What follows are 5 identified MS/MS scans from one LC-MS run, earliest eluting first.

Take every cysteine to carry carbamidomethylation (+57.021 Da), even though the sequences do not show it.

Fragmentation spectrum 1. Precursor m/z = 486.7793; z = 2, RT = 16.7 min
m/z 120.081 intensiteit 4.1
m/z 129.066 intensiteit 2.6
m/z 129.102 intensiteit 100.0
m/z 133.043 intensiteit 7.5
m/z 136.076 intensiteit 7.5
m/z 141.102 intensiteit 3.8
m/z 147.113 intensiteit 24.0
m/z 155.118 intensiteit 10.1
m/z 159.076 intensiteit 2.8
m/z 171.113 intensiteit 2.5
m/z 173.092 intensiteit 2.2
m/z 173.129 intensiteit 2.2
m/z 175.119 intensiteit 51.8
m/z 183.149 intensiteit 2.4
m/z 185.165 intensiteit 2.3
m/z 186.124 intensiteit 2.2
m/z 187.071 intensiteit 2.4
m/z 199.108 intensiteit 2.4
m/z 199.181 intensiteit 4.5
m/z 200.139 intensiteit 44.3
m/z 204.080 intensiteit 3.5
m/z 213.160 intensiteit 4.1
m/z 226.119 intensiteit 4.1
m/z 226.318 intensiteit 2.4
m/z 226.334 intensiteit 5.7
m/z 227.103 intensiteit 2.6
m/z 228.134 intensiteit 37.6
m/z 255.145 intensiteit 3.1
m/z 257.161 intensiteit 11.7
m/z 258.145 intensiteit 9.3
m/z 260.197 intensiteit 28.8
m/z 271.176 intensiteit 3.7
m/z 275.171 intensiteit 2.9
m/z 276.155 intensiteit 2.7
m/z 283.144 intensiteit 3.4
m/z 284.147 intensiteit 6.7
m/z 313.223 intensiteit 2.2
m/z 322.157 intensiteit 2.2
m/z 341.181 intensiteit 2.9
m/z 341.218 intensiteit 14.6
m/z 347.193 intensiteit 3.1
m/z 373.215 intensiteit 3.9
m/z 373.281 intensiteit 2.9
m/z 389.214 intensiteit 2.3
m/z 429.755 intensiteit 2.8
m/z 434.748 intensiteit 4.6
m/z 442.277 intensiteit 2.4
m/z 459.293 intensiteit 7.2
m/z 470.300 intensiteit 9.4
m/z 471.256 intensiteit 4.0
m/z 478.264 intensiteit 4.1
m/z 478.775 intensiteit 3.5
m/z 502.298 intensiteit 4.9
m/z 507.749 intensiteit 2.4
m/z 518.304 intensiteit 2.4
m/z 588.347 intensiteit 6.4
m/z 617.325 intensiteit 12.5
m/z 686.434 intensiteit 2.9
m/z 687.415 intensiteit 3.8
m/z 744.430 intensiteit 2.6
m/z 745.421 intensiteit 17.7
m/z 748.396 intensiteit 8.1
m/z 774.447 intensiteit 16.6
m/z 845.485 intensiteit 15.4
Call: NLKDLNQK
P(correct): 99%
Other contenders: n/a
Theoretical neutral mass: 971.5400 Da
Bonds covered: 7 of 7
Protein match: Biogenesis of lysosome-related organelles complex-1 subunit 2 (Bloc1s2, Q32WR5)
Residues: 90-97
Assigned peaks: y1-H2O at 129.10; y1 at 147.11; a2 at 200.14; b2 at 228.13; y2-H2O at 257.16; y2-NH3 at 258.15; y2 at 275.17; b6-NH3^2 at 341.18; y6^2 at 373.22; y3 at 389.21; y7^2 at 429.76; int. LKDL at 470.30; b4 at 471.26; precursor-NH3^2 at 478.26; y4 at 502.30; y5 at 617.33; y6 at 745.42

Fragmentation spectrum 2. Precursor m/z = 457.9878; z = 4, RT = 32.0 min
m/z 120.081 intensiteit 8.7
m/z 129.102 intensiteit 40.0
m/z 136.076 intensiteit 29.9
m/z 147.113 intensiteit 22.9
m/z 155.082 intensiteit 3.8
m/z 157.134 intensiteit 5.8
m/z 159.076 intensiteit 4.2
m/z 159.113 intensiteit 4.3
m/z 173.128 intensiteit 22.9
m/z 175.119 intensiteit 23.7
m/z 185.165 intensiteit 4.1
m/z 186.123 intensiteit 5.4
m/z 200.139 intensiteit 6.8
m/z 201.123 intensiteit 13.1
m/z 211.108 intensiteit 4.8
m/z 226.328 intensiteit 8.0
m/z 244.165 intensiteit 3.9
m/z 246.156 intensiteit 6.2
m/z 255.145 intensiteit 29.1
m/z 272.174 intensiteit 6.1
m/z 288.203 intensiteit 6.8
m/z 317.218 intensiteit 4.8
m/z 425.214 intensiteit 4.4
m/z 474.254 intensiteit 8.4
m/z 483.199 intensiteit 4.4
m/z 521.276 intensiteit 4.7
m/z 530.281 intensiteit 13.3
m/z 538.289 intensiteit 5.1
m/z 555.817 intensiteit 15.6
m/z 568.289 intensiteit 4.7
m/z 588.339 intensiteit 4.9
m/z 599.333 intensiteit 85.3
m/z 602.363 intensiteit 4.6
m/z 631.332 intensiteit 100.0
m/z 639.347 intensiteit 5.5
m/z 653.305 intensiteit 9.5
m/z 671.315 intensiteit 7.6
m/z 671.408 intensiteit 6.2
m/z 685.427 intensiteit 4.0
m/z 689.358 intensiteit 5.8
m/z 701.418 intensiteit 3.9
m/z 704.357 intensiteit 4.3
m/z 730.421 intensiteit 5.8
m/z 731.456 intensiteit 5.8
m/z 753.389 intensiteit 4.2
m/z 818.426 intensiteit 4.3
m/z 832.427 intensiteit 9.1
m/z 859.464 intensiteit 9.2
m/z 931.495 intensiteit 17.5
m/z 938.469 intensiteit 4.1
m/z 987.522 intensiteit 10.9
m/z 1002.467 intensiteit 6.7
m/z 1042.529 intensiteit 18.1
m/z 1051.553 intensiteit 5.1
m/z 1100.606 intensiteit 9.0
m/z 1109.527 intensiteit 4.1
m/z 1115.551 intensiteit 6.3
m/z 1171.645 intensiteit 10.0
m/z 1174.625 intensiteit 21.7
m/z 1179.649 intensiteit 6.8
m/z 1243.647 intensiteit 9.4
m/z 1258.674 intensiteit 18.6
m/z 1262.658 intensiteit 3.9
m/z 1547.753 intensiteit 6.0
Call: EFHSIGVQVEEDKRR
P(correct): 90%
Other contenders: n/a
Theoretical neutral mass: 1827.9228 Da
Bonds covered: 5 of 14
Protein match: Disks large-associated protein 3 (Dlgap3, P97838)
Residues: 652-666
Assigned peaks: F immonium at 120.08; y1 at 175.12; b4-H2O at 483.20; y8-H2O^2 at 521.28; y8^2 at 530.28; b6-H2O at 653.31; b6 at 671.32; y6 at 832.43; y7 at 931.50; y8-NH3 at 1042.53; b10-NH3 at 1109.53
Further peaks fit a co-eluting peptide: LSALQEQKGELR, charge 3, m/z 457.92; its peaks: b2 at 201.12; y2 at 288.20; y5 at 602.36; y6 at 730.42; y7 at 859.46; y8 at 987.52; y9 at 1100.61; y10 at 1171.65; y11 at 1258.67

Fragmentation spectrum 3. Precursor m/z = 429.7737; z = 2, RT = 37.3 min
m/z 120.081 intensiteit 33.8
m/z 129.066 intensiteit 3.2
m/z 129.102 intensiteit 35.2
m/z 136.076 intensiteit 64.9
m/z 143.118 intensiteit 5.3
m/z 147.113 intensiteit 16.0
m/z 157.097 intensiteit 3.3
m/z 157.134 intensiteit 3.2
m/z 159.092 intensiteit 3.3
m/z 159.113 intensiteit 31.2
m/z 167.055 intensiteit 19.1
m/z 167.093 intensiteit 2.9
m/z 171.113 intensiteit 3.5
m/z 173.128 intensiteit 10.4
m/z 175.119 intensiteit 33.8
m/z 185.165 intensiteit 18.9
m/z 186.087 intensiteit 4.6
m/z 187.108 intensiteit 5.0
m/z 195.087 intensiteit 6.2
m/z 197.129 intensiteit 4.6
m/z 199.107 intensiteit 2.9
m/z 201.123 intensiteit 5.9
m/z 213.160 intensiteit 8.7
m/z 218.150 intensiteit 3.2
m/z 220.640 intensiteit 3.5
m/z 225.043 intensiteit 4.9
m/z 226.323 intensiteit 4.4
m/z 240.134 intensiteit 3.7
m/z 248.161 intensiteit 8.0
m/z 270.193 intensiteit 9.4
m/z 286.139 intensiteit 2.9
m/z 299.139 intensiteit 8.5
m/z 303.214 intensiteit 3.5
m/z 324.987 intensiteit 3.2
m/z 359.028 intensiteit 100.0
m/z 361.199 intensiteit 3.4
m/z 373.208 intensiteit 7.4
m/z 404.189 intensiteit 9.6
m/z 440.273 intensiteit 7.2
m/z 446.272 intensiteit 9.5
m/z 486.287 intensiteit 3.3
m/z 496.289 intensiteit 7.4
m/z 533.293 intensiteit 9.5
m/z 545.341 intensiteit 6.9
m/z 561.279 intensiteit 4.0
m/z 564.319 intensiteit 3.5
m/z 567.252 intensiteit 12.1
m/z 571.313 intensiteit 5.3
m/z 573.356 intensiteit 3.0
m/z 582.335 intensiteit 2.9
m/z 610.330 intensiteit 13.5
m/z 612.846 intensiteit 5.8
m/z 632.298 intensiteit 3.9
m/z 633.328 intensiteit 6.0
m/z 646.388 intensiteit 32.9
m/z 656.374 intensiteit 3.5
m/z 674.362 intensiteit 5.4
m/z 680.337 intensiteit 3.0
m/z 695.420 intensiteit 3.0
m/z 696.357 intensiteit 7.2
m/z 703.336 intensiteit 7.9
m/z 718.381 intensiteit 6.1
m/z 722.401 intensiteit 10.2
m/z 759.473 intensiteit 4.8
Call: VLTVTAVR
P(correct): 98%
Other contenders: n/a
Theoretical neutral mass: 857.5335 Da
Bonds covered: 5 of 7
Protein match: Trifunctional purine biosynthetic protein adenosine-3 (Gart, A6JLG8)
Residues: 386-393
Assigned peaks: y1 at 175.12; a2 at 185.17; b2 at 213.16; y4 at 446.27; y5 at 545.34; y6 at 646.39; y7 at 759.47
Further peaks fit a co-eluting peptide: RLPENLYNDR, charge 3, m/z 430.56; its peaks: b2 at 270.19; y3 at 404.19; b4 at 496.29; y4 at 567.25; b5 at 610.33; y5 at 680.34

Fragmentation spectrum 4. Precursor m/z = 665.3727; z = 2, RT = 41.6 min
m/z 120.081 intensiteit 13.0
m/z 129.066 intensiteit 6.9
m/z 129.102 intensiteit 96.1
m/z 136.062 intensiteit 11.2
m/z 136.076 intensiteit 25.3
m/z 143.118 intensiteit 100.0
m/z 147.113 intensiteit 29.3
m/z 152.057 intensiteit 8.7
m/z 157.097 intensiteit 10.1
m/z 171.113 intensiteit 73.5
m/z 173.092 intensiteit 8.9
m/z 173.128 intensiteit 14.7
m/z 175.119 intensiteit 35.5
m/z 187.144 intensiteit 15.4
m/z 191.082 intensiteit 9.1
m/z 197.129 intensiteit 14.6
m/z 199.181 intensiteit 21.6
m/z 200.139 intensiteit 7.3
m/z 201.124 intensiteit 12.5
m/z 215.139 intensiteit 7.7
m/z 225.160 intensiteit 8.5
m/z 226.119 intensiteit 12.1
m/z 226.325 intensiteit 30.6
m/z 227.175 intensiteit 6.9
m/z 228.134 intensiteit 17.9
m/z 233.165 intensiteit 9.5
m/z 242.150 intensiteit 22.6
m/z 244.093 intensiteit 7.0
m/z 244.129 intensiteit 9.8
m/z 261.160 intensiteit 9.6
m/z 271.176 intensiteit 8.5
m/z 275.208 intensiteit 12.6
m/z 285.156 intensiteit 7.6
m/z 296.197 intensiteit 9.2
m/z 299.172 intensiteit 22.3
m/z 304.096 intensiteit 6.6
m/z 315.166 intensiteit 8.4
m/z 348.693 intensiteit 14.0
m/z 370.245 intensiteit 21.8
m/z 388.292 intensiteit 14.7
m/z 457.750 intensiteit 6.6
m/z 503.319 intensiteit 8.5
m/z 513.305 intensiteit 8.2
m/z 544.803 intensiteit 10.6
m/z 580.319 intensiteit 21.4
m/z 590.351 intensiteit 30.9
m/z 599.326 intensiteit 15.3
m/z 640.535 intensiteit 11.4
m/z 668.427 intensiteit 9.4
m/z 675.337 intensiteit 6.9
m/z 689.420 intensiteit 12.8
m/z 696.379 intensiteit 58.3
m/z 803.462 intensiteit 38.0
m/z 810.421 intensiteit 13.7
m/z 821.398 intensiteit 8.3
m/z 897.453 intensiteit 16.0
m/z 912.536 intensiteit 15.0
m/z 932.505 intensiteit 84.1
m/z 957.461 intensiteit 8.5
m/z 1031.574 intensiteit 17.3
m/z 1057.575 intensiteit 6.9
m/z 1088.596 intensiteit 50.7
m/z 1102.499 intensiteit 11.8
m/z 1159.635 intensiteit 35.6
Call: GLAGVENVSDLKK
P(correct): 99%
Other contenders: n/a
Theoretical neutral mass: 1328.7300 Da
Bonds covered: 11 of 12
Protein match: Glycogen phosphorylase, muscle form (Pygm, P09812)
Residues: 18-30
Assigned peaks: int. AG at 129.07; y1-H2O at 129.10; a2 at 143.12; y1 at 147.11; int. GV at 157.10; b2 at 171.11; int. AGV at 228.13; b3 at 242.15; int. EN at 244.09; a4 at 271.18; y2 at 275.21; b4 at 299.17; y3 at 388.29; y8-H2O^2 at 457.75; y4 at 503.32; y10^2 at 544.80; y11^2 at 580.32; y5 at 590.35; y6 at 689.42; y7 at 803.46; y8 at 932.51; y9 at 1031.57; y10 at 1088.60; y11 at 1159.64

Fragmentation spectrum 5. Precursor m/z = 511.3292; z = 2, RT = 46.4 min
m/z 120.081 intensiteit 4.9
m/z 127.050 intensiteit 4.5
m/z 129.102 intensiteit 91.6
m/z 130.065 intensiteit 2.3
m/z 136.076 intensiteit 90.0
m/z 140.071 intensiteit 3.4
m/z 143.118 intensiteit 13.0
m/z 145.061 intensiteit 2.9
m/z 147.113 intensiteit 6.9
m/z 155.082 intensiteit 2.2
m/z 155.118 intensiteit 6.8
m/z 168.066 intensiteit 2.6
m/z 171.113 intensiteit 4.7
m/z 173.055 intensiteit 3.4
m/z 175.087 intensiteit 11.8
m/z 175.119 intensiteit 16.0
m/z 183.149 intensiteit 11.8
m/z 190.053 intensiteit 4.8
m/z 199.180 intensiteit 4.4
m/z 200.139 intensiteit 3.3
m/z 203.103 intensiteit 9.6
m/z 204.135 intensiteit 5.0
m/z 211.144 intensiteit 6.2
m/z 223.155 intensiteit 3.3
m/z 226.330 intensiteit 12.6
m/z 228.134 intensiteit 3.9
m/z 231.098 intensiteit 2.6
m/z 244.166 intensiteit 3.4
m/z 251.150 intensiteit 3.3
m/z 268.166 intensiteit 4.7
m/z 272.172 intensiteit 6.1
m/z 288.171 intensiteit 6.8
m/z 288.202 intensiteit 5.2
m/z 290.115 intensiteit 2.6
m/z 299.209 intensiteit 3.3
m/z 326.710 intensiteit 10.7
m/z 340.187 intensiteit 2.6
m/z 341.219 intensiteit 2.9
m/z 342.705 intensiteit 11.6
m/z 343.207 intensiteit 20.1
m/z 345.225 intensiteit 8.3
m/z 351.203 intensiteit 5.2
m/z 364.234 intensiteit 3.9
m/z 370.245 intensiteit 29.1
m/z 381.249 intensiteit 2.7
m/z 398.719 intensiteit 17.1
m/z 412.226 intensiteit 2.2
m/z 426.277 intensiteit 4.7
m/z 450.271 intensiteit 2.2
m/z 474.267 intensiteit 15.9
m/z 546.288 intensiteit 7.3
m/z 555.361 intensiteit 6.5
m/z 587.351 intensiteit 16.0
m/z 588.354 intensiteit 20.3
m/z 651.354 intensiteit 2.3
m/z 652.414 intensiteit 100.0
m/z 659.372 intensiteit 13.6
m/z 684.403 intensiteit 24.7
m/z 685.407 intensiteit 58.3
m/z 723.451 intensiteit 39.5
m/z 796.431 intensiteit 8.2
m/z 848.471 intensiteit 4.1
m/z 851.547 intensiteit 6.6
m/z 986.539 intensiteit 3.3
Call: KLGQPLLPR
P(correct): 90%
Other contenders: n/a
Theoretical neutral mass: 1020.6444 Da
Bonds covered: 3 of 8
Protein match: PHD finger protein 3 (Phf3, D3ZKI5)
Residues: 840-848
Assigned peaks: y1 at 175.12; y2 at 272.17; b3 at 299.21; y6 at 723.45
Further peaks fit a co-eluting peptide: LLHIEELR, charge 2, m/z 511.80; its peaks: y2 at 288.20; b3 at 364.23; y4 at 546.29; y5 at 659.37; y6 at 796.43

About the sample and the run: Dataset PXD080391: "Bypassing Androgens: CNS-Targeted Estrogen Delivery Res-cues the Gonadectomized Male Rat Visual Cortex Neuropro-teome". This one is from Rattus norvegicus. The sample: strain: Brown Norway; material: visual cortex. The proteins had been digested by trypsin. The data come from Orbitrap Exploris 480.